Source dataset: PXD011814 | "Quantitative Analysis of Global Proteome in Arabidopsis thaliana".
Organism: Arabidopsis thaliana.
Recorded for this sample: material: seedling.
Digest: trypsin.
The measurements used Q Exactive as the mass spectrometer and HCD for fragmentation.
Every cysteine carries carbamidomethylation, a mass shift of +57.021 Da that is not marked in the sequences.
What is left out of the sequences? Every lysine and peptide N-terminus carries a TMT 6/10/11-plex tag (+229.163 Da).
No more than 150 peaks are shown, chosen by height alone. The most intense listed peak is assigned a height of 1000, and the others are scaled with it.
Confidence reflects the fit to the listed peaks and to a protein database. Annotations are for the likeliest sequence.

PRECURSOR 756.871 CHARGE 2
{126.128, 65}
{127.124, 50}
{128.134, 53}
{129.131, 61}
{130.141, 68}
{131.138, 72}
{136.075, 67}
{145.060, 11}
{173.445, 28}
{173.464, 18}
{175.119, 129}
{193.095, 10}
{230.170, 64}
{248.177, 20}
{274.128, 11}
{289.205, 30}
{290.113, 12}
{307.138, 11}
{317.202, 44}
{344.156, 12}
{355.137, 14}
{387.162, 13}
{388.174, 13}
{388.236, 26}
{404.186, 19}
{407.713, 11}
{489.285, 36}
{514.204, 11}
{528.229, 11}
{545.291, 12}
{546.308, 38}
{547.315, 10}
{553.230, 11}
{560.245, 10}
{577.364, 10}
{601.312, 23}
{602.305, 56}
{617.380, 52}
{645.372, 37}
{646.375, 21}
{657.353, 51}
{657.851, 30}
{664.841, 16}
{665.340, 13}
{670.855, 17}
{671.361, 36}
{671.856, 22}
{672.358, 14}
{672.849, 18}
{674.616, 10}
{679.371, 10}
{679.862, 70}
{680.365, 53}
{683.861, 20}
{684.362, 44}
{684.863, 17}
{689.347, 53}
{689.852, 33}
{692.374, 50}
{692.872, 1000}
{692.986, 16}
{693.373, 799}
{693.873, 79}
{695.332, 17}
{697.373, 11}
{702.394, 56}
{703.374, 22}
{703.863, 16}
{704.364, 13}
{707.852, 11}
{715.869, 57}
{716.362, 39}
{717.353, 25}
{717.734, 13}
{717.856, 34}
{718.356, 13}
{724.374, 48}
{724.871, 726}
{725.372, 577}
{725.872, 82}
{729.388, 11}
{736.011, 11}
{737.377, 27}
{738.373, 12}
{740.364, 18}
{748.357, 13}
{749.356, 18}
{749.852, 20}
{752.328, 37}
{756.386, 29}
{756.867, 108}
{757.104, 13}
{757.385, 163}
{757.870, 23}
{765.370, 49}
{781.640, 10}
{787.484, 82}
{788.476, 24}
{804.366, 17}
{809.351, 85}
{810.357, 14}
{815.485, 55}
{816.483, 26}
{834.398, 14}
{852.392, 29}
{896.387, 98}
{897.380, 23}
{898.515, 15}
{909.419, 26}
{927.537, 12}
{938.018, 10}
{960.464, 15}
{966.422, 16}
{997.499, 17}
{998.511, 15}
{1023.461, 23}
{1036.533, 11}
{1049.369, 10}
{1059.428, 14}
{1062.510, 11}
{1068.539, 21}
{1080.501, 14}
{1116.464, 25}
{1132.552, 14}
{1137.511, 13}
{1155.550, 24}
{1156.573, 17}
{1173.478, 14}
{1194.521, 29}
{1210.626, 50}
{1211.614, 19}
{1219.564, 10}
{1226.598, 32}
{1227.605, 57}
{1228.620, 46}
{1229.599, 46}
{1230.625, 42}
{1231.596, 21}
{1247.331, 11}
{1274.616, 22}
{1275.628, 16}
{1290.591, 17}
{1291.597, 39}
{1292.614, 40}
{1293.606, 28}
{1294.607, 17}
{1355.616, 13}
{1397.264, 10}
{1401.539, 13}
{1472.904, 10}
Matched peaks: y1 at 175.119 | y3 at 404.186 | b1 at 317.202 | b2 at 388.236 | b3 at 489.285 | b4 at 546.308 | b5 at 645.372 | b6 at 702.394 | b7 at 815.485 | y3-NH3 at 387.162 | y7-CH4SO at 804.366 | b8-CH4SO at 898.515 | b11-CH4SO at 1274.616 | a1 at 289.205 | a5 at 617.380 | a7 at 787.484 | p-CH4SO^2+ at 724.871 | p-NH3^2+ at 748.357 | p^2+ at 756.867 | intact tag at 230.170 | reporter ion at 126.128 | reporter ion at 127.124 | reporter ion at 128.134 | reporter ion at 129.131 | reporter ion at 130.141 | reporter ion at 131.138 | b4 M+1 at 547.315 | b5 M+1 at 646.375 | p-CH4SO^2+ M+1 at 725.372 | p-CH4SO^2+ M+2 at 725.872 | b7 M+1 at 816.483 | b11-CH4SO M+1 at 1275.628
Assignment: SATGVGIM[Oxidation]M[Oxidation]NDR (probable, 90%)
Mods: oxidation on M8 and oxidation on M9; Backbone bonds with an ion: 9 of 11; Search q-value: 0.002